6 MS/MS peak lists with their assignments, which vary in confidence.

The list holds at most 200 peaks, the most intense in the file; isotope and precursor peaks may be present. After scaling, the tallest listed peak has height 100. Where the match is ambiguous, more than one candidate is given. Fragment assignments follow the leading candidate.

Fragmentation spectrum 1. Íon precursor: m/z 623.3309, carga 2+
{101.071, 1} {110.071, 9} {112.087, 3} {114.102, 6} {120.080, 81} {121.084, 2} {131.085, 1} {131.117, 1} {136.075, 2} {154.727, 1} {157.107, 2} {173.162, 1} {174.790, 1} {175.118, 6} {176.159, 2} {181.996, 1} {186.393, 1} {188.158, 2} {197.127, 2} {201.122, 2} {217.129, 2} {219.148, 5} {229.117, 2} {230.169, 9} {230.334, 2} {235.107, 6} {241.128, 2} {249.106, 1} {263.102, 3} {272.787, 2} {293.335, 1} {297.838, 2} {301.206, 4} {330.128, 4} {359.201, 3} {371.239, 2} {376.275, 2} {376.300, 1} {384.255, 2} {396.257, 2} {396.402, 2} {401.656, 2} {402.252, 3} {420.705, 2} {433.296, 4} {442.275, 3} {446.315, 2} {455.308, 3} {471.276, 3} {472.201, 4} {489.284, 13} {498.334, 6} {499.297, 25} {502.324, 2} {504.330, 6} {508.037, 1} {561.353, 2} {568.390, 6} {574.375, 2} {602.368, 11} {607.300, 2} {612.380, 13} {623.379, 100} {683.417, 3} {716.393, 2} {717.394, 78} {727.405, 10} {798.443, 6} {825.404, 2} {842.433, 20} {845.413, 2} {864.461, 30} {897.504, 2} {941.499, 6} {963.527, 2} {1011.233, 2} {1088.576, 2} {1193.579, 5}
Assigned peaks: no assignments
Leading candidate: not identified

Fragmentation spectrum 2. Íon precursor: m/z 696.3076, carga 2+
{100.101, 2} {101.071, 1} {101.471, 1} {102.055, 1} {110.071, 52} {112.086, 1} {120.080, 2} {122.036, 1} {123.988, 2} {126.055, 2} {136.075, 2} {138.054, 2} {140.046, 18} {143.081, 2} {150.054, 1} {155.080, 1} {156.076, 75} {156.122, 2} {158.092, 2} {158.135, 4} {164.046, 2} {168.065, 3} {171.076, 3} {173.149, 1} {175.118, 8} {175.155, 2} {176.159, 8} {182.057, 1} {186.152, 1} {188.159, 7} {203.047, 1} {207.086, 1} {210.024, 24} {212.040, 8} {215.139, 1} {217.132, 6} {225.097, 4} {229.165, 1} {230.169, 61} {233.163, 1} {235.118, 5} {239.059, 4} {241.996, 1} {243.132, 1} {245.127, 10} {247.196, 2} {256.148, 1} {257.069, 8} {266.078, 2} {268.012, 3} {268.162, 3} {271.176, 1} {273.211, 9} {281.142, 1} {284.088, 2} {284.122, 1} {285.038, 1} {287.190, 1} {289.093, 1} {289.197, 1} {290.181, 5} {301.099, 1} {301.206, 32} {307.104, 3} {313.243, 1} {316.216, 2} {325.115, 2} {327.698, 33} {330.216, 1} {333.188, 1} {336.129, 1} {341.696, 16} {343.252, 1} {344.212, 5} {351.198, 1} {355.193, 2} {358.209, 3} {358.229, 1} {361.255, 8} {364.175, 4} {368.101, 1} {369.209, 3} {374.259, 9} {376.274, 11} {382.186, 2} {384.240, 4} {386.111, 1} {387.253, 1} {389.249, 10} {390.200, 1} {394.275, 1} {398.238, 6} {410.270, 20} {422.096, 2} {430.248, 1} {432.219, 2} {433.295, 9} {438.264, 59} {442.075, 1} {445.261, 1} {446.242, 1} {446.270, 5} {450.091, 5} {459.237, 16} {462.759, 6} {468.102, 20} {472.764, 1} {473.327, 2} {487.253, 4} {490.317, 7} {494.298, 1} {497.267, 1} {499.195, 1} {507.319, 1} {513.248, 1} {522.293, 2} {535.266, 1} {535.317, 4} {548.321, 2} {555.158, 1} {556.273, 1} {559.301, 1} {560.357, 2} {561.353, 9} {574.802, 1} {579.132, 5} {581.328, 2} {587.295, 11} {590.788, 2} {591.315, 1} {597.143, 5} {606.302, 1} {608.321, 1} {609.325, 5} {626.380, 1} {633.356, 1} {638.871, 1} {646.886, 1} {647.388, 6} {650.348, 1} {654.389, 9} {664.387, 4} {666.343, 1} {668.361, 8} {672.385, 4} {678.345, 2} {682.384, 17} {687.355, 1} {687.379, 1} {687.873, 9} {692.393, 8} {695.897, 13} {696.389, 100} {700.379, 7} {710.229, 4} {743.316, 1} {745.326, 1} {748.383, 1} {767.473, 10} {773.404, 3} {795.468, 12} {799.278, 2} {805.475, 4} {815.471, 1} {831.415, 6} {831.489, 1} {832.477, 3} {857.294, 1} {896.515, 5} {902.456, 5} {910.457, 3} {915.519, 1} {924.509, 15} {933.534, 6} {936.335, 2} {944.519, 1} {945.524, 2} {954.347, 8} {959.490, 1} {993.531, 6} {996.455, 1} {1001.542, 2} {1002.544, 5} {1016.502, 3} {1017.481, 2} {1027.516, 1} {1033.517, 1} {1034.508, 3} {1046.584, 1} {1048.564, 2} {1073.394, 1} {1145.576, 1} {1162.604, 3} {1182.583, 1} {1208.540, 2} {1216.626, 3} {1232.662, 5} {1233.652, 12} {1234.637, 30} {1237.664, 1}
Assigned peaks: no assignments
Leading candidate: unassigned

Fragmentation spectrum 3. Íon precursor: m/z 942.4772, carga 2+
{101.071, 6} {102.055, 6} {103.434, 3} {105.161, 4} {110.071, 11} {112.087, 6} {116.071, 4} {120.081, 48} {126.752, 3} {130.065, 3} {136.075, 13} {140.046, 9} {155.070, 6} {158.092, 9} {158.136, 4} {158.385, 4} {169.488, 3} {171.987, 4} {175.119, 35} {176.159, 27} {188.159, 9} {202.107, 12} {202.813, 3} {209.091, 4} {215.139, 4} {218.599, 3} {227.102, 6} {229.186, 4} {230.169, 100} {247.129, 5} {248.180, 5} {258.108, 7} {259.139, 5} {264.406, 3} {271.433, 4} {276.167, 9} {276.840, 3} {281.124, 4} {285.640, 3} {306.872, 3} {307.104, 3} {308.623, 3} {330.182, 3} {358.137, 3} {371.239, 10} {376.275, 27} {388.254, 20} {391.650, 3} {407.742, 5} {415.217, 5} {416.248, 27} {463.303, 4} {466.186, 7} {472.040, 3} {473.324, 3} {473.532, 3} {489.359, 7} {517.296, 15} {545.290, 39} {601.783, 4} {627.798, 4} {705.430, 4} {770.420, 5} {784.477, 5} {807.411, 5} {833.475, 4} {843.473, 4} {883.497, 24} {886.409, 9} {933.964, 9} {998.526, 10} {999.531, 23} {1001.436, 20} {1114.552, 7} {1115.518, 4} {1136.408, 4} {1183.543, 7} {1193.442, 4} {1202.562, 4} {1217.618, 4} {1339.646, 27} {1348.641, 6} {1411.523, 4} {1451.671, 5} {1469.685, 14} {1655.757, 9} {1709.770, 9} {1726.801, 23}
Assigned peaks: [(175.119, "y1+"), (276.167, "y2+"), (770.420, "y6+"), (883.497, "y7+"), (998.526, "y8+"), (1339.646, "y11+"), (416.248, "b1+"), (545.290, "b2+"), (886.409, "b5+"), (1001.436, "b6+"), (158.092, "y1-NH3+"), (259.139, "y2-NH3+"), (371.239, "y3-H2O+"), (1451.671, "y12-NH3+"), (1183.543, "b8-H2O+"), (388.254, "a1+"), (517.296, "a2+"), (933.964, "p-NH3++"), (102.055, "imm(E)"), (112.087, "imm(R-NH3)"), (120.081, "imm(F)"), (230.169, "tag ion")]
Leading candidate: [TMT6plex]-WEPEDDISFFLTR - fairly confident, 85%
Chemical formula: C85[13C]4H127N18[15N]O26
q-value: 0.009

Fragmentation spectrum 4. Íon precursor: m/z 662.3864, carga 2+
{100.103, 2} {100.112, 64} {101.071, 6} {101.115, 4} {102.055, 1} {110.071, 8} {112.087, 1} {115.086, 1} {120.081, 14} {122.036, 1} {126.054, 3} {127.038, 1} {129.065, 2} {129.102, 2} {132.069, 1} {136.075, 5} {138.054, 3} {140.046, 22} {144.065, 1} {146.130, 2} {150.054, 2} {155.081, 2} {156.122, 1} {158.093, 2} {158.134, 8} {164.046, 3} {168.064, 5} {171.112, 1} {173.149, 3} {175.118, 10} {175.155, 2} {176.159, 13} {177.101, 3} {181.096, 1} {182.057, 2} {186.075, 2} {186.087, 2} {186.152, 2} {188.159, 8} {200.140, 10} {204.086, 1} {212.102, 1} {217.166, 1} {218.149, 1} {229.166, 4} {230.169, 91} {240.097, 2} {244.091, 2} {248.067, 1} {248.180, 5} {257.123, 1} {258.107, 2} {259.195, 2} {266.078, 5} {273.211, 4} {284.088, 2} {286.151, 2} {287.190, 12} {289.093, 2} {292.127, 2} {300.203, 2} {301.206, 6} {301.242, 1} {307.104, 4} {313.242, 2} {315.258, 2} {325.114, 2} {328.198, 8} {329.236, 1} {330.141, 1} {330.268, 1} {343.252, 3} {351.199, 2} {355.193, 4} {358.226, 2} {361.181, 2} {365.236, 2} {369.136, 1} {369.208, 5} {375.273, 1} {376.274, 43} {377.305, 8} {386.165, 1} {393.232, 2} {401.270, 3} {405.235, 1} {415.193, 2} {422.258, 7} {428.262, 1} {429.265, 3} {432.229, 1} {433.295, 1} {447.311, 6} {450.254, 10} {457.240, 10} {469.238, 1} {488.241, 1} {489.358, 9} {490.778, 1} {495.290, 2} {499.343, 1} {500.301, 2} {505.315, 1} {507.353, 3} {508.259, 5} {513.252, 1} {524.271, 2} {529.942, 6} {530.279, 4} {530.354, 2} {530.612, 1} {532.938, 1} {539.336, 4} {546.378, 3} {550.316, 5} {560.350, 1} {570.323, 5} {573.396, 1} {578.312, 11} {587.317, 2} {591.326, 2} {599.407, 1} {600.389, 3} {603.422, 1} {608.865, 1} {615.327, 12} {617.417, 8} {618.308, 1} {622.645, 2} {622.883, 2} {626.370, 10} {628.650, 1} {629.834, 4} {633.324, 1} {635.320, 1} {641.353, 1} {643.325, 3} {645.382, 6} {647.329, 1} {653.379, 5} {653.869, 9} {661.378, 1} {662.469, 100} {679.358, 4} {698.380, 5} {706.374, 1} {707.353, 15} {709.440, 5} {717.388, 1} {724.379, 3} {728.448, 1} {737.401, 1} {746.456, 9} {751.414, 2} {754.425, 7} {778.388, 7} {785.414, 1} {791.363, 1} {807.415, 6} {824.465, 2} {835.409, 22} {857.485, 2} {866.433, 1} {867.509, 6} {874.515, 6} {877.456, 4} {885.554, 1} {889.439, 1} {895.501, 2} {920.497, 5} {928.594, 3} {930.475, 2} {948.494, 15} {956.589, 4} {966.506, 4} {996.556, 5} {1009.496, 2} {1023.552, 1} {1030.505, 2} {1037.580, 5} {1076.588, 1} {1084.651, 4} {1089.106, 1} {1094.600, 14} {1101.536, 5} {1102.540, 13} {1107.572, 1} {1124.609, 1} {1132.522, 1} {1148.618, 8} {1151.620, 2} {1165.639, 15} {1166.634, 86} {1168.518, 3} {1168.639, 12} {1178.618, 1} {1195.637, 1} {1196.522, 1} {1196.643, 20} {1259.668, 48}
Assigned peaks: [(376.274, "y1+"), (489.358, "y2+"), (617.417, "y3+"), (746.456, "y4+"), (874.515, "y5+"), (1037.580, "y6+"), (287.190, "b1+"), (450.254, "b2+"), (578.312, "b3+"), (707.353, "b4+"), (835.409, "b5+"), (948.494, "b6+"), (599.407, "y3-H2O+"), (600.389, "y3-NH3+"), (728.448, "y4-H2O+"), (857.485, "y5-NH3+"), (259.195, "a1+"), (422.258, "a2+"), (550.316, "a3+"), (679.358, "a4+"), (807.415, "a5+"), (920.497, "a6+"), (653.379, "p-H2O++"), (653.869, "p-NH3++"), (386.165, "internal QEQ"), (101.071, "imm(Q)"), (102.055, "imm(E)"), (136.075, "imm(Y)"), (230.169, "tag ion")]
Leading candidate: [TMT6plex]-GYQEQIK[TMT6plex] - fairly confident, 85%
Chemical formula: C54[13C]8H100N12[15N]2O17
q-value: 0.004

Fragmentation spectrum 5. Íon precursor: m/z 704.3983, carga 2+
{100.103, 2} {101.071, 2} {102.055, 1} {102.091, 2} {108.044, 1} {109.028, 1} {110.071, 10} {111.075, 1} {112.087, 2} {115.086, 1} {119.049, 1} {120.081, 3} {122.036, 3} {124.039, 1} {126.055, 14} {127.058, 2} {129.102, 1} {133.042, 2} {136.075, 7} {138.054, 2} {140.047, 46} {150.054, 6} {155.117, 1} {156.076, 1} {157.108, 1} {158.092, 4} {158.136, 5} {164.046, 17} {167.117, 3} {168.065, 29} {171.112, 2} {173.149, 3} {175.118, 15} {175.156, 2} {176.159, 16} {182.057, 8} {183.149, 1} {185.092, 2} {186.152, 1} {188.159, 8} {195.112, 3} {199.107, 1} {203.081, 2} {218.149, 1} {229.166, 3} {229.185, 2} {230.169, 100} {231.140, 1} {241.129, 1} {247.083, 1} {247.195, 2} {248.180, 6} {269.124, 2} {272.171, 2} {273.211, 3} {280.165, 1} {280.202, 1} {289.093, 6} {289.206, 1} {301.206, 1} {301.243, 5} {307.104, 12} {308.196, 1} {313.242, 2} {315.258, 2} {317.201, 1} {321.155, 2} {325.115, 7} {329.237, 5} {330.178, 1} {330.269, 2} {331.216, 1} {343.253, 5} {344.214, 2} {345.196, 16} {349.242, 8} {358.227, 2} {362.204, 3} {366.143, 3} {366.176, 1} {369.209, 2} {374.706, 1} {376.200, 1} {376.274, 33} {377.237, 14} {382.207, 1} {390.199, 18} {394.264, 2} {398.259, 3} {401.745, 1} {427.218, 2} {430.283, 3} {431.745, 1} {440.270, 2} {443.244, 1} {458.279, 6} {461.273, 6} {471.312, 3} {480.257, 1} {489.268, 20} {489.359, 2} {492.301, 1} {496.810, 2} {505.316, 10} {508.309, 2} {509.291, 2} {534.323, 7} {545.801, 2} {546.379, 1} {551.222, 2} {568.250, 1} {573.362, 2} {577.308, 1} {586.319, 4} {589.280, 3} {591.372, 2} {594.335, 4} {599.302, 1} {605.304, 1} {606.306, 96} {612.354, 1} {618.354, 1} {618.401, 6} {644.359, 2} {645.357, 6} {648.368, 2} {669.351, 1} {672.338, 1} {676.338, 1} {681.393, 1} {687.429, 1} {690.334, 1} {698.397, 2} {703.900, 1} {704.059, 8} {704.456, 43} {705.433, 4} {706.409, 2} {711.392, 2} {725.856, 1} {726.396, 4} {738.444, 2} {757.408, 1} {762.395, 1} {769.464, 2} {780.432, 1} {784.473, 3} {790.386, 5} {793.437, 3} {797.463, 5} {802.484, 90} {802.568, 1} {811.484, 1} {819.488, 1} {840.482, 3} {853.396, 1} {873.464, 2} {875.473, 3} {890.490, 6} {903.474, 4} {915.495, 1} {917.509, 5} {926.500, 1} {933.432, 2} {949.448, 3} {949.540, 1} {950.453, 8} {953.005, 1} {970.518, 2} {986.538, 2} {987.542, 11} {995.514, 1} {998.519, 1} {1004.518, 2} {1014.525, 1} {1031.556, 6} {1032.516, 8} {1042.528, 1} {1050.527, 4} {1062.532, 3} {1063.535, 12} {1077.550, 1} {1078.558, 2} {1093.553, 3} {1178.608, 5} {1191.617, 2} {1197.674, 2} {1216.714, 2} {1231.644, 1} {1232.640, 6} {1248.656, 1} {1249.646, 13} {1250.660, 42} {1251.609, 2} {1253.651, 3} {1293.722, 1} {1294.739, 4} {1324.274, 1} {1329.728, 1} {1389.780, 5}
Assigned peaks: [(376.274, "y1+"), (505.316, "y2+"), (618.401, "y3+"), (802.484, "y5+"), (401.745, "y5++"), (917.509, "y6+"), (1031.556, "y7+"), (377.237, "b1+"), (606.306, "b3+"), (790.386, "b5+"), (903.474, "b6+"), (1032.516, "b7+"), (344.214, "y4-H2O++"), (784.473, "y5-H2O+"), (589.280, "b3-NH3+"), (349.242, "a1+"), (762.395, "a5+"), (1004.518, "a7+"), (427.218, "internal PSLE"), (102.055, "imm(E)"), (120.081, "imm(F)"), (230.169, "tag ion")]
Leading candidate: [TMT6plex]-FNDPSLEK[TMT6plex] - leaning, 80%

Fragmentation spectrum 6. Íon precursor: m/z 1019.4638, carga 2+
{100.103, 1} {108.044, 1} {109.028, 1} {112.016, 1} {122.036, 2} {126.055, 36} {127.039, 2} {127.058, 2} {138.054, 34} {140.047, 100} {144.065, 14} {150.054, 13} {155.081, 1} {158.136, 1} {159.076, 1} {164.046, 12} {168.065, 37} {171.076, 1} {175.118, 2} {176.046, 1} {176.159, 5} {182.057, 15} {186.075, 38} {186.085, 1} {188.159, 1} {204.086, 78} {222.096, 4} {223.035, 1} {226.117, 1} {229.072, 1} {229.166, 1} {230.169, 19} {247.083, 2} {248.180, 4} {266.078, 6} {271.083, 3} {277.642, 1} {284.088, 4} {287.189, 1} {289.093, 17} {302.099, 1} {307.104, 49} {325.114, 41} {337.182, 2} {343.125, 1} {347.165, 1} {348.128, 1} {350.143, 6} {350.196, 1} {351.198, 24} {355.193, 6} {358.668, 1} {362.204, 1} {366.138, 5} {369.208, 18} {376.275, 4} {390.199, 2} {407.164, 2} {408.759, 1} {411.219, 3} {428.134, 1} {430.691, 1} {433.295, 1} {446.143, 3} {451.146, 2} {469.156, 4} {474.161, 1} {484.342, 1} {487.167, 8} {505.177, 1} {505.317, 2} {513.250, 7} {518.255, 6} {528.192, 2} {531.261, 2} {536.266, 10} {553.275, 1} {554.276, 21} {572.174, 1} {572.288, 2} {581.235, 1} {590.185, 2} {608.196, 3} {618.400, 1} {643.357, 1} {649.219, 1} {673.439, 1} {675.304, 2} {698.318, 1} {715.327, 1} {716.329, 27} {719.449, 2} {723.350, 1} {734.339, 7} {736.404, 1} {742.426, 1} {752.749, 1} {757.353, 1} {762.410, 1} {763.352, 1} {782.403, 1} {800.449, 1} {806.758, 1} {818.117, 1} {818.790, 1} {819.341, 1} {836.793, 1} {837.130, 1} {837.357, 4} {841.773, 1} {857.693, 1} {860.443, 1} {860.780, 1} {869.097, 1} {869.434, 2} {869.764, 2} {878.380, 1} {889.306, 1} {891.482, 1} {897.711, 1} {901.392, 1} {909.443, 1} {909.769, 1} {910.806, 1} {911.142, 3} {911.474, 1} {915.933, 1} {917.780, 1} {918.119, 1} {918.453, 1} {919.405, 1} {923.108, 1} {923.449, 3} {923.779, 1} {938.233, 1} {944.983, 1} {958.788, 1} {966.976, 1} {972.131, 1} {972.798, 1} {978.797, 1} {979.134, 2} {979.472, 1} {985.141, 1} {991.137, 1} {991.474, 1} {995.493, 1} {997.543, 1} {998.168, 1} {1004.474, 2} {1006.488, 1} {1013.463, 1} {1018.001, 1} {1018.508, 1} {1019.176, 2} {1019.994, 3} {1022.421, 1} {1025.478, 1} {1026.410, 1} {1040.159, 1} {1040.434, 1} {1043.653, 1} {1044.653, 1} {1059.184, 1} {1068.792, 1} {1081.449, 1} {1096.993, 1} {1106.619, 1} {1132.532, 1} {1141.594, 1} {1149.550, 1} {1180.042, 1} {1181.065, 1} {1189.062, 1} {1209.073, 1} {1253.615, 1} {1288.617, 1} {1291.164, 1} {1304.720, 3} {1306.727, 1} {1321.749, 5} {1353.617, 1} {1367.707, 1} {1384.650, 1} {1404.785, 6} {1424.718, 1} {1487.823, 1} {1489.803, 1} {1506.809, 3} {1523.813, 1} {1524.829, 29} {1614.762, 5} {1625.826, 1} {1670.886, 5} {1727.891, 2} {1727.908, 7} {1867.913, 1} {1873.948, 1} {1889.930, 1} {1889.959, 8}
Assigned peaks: no assignments
Leading candidate: none found

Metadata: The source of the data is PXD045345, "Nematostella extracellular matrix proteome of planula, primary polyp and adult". Derived from Nematostella vectensis. The digestion used trypsin. The mass spectrometer was Q Exactive.